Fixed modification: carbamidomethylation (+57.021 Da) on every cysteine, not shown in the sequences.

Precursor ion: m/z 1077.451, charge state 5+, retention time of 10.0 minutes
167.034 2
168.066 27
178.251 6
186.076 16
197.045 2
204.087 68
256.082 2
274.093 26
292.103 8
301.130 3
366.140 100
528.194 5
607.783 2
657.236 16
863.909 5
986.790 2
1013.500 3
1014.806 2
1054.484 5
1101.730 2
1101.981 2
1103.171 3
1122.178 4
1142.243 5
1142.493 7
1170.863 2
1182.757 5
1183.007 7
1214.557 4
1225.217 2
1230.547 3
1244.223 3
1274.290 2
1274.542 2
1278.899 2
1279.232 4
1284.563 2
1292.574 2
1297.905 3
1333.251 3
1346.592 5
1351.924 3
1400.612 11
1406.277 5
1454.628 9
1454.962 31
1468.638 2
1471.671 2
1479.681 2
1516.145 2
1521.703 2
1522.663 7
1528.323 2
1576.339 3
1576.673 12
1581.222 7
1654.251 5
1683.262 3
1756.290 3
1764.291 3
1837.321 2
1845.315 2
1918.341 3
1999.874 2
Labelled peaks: none made
Leading candidate: no reliable match
Observed mass: 5382.219 Da

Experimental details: Sampled organism(s): Homo sapiens. Conditions of this sample: material: blood plasma IgG; clinical group: healthy control. Protein digestion was performed with trypsin. The mass spectrometer used was Orbitrap Fusion Lumos, with HCD as the fragmentation method.